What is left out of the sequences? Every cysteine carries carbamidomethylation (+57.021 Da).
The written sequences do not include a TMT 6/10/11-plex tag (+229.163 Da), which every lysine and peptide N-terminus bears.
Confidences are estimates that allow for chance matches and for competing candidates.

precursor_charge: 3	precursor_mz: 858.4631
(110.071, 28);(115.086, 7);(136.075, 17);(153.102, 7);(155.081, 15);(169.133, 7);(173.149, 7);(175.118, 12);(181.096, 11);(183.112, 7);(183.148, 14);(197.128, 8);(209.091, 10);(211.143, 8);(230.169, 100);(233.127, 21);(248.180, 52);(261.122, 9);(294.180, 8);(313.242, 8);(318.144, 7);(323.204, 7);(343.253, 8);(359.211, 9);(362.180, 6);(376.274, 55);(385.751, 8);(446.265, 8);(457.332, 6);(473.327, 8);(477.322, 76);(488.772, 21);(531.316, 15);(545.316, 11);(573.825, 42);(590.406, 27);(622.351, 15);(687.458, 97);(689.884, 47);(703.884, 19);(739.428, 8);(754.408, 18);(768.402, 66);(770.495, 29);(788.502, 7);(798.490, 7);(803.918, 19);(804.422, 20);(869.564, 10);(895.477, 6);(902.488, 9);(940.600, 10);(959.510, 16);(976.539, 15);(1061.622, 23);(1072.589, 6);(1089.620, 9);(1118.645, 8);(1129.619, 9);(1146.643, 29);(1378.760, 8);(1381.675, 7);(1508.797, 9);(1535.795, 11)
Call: LREQYGLGPYEAVT[+79.9663]PLTK [high]
Modified residues: phosphorylation on T14
Mass error: -1.3 ppm
Share of listed intensity explained: 72%
Bonds covered: 12 of 17
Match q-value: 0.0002
Source protein: TP53-binding protein 1 (TP53BP1, Q12888)
Position in protein: 1596-1613
Ions assigned:
136.08 imm Y
155.08 GP internal
183.15 PL-CO internal
211.14 PL internal
230.17 intact tag
233.13 PY-CO internal
261.12 PY internal
318.14 GPY internal
343.25 b1
376.27 y1
385.75 y5-H3PO4++
477.32 y2
488.77 b6++
545.32 b7++
573.83 b8++
590.41 y3
622.35 b9++
687.46 y4
703.88 b10++
739.43 b4-NH3
768.40 b11++
770.50 y5-H3PO4
803.92 b12++
804.42 b12++ isotope
869.56 y6-H3PO4
902.49 b5-NH3
940.60 y7-H3PO4
959.51 b6-NH3
976.54 b6
1061.62 a7
1072.59 b7-NH3
1089.62 b7
1118.65 a8
1129.62 b8-NH3
1146.64 b8
1535.80 b11

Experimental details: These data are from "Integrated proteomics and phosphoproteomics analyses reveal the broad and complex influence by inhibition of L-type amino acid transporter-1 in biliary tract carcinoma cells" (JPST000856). The sample derives from Homo sapiens. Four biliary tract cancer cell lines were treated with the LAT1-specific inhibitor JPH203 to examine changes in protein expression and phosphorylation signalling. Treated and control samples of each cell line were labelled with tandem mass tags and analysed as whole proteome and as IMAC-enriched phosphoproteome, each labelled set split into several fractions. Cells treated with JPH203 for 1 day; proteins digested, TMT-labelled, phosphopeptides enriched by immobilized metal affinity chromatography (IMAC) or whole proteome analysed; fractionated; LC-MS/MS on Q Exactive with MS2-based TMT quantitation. The sample: strain: HuCCT1; material: biliary tract cancer cells; extract: IMAC phosphopeptide enrichment. Cleavage enzyme: trypsin. Instrument for these spectra: Q Exactive.